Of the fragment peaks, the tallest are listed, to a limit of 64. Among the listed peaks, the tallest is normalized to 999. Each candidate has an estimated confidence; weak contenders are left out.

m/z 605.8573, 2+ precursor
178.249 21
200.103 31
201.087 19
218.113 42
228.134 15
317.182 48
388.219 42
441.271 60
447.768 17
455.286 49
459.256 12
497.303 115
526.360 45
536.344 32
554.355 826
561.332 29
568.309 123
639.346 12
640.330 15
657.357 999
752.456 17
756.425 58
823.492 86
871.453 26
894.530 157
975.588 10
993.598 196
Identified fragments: 218.113 -> y2 +QA; 317.182 -> y3 +V; 388.219 -> y4 +A; 459.256 -> y5 +A; 657.357 -> y7 +PT; 756.425 -> y8 +V; 871.453 -> y9 +D; 455.286 -> b4; 554.355 -> b5 +V; 752.456 -> b7 +PT; 823.492 -> b8 +A; 894.530 -> b9 +A; 993.598 -> b10 +V; 200.103 -> y2-H2O; 201.087 -> y2-NH3; 639.346 -> y7-H2O; 640.330 -> y7-NH3; 536.344 -> b5-H2O; 975.588 -> b10-H2O; 526.360 -> a5; 228.134 -> internal VQ; 441.271 -> internal LLDV; 568.309 -> internal PTAAVQ
Leading candidate: LLLDVPTAAVQA
Confidence: secure
Alternatives: none in contention
Mods: none; Molecular formula: C55H95N13O17; Calculated monoisotopic mass: 1209.6969 Da; Mass error: +2.6 ppm; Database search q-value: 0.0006; Protein: Gamma-interferon-inducible lysosomal thiol reductase (IFI30, P13284); Taxon: Homo sapiens; Neutral mass: 1209.700 Da

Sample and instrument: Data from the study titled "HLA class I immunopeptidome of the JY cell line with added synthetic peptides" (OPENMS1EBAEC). Sample source (organism): Homo sapiens. Experimental condition: strain: JY cell line. Take into account that no protease digestion was applied to these peptides. The spectra were recorded with CID fragmentation.